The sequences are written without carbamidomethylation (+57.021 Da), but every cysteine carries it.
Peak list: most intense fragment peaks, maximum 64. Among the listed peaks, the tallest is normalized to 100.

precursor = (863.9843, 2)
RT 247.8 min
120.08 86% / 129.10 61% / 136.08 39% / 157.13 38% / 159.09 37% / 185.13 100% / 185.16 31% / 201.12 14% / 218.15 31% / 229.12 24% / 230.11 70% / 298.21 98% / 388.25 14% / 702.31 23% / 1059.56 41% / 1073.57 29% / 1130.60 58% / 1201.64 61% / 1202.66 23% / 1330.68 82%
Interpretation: AILVEAADELNSLAVAK, probability 99%
Mods: none | Formula: C76H131N19O26 | Mass error: +1.6 ppm | Backbone bonds with an ion: 8 of 16 | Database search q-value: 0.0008 | Protein's organism: Pseudomonas putida | Precursor neutral mass: 1725.954 Da
Peak identities:
120.08 86% ? / 129.10 61% y1-H2O / 136.08 39% ? / 157.13 38% a2 / 159.09 37% ? / 185.13 100% b2 / 185.16 31% ? / 201.12 14% y2-NH3 / 218.15 31% y2 / 229.12 24% VE internal / 230.11 70% ? / 298.21 98% b3 / 388.25 14% y4 / 702.31 23% ? / 1059.56 41% y10 / 1073.57 29% ? / 1130.60 58% y11 / 1201.64 61% y12 / 1202.66 23% ? / 1330.68 82% y13

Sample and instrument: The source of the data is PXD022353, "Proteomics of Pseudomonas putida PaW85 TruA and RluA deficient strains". Source species: Pseudomonas putida KT2440. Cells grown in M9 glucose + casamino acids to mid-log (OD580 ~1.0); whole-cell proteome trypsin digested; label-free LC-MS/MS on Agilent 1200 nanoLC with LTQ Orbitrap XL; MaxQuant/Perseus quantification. Conditions of this sample: strain: PaW85 (KT2440 isogenic); material: whole cells; genotype: rluA deletion; medium: M9 glucose + casamino acids; time: mid-log phase. The proteins were cleaved with trypsin. Acquisition instrument: LTQ Orbitrap XL.